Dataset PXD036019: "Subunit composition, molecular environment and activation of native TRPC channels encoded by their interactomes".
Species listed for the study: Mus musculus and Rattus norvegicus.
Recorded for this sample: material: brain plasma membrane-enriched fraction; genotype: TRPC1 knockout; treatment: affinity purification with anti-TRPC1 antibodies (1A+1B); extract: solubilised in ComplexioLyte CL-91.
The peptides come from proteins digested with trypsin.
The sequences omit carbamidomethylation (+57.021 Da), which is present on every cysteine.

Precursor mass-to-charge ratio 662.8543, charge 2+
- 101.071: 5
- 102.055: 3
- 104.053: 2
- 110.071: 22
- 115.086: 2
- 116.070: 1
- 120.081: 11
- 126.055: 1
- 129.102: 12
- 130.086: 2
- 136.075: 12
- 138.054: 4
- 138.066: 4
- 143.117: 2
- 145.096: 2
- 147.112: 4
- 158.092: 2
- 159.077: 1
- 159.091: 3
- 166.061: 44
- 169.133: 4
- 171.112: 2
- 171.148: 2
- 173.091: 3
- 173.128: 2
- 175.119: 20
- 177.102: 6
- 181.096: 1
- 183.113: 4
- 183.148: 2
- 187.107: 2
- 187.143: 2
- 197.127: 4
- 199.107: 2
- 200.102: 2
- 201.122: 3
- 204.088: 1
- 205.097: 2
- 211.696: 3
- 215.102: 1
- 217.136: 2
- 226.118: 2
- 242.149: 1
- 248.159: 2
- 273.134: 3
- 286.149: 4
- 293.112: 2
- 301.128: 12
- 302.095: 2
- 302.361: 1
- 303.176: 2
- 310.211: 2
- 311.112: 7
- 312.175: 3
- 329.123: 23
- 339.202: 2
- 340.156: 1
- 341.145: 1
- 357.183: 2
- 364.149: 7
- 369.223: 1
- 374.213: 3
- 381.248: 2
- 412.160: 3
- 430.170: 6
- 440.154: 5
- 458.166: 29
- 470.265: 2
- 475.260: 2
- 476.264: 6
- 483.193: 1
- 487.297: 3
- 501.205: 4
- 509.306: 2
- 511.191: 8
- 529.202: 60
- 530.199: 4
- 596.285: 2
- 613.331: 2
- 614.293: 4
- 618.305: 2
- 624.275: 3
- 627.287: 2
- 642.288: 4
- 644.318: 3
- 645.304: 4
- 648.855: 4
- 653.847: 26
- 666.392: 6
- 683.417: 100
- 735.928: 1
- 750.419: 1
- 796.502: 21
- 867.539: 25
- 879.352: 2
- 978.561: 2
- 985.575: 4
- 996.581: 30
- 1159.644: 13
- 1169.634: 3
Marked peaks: [(683.42, "y6"), (529.20, "b4"), (166.06, "b1"), (996.58, "y9"), (458.17, "b3"), (653.85, "precursor-H2O²⁺"), (867.54, "y8"), (329.12, "b2"), (110.07, "imm. H"), (796.50, "y7"), (175.12, "y1"), (1159.64, "y10"), (301.13, "a2"), (136.08, "imm. Y"), (511.19, "b4-H2O"), (311.11, "b2-H2O"), (364.15, "internal YEA"), (666.39, "y6-NH3"), (430.17, "a3"), (101.07, "imm. Q"), (440.15, "b3-H2O"), (614.29, "a5"), (197.13, "internal PV"), (642.29, "b5"), (501.21, "a4"), (286.15, "y2-NH3"), (530.20, "b4+i"), (138.07, "a1"), (169.13, "internal PV-CO"), (624.28, "b5-H2O"), (374.21, "y3"), (102.06, "imm. E"), (487.30, "y4"), (158.09, "y1-NH3"), (310.21, "internal IPV"), (293.11, "internal YE"), (357.18, "y3-NH3"), (381.25, "internal AIPV"), (509.31, "internal PVLAQ"), (200.10, "internal AQ"), (303.18, "y2")]
Shortlist:
- [+27.9949]-HYEAIPVLAQR	very likely, 90%
PTMs: formylation on the N-terminus
Formula: C60H93N17O17
Calculated monoisotopic mass: 1323.6935 Da
Mass error: +0.4 ppm
Protein match: Double zinc ribbon and ankyrin repeat-containing protein 1 (Dzank1, Q8C008)
Location: 679-689
Observed mass: 1323.694 Da
Residues the ladder does not order: P6-V7